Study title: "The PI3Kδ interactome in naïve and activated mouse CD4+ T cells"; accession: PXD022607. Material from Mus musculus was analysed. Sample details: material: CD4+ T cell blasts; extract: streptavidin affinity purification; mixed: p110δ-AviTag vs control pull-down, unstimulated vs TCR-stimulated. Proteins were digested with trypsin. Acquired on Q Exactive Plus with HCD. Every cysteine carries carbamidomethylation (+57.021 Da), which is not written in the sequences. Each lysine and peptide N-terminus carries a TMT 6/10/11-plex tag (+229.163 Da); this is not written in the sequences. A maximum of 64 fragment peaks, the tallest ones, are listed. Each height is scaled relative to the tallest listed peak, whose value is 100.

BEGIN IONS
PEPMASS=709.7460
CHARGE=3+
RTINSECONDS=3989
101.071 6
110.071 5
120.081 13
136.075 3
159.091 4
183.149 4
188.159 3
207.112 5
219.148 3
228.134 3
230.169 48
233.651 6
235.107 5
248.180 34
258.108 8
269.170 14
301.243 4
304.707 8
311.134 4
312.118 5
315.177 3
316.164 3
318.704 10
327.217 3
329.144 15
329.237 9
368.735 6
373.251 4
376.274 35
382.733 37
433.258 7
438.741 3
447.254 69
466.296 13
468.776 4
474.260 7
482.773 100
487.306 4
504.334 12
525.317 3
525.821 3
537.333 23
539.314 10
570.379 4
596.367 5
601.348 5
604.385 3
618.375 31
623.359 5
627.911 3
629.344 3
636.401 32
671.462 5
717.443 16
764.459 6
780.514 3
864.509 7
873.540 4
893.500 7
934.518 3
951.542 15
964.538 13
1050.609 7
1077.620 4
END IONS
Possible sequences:
1) VHAVQEAIVSFVNQK (very strong)
Chemical formula: C91[13C]8H161N23[15N]2O26; Error: -4.3 ppm; Intensity explained: 83%; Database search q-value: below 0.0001; Protein's organism: Mus musculus
What each peak is: y1 = 376.274, y2 = 504.334, y3 = 618.375, y4 = 717.443, y5 = 864.509, y6 = 951.542, y7 = 1050.609, b1 = 329.237, b2 = 466.296, b2(2+) = 233.651, b3 = 537.333, b3(2+) = 269.170, b4 = 636.401, b4(2+) = 318.704, b5 = 764.459, b5(2+) = 382.733, b6 = 893.500, b6(2+) = 447.254, b7 = 964.538, b7(2+) = 482.773, b8 = 1077.620, b8(2+) = 539.314, y2-17 = 487.306, y3-17 = 601.348, y6-17 = 934.518, b6-17(2+) = 438.741, b7-17(2+) = 474.260, b10-18(2+) = 623.359, a1 = 301.243, int SF-28 = 207.112, int VQ = 228.134, int SF = 235.107, int QE = 258.108, int QEA-18 = 311.134, int QEA = 329.144, imm(Q) = 101.071, imm(H) = 110.071, imm(F) = 120.081, intact tag = 230.169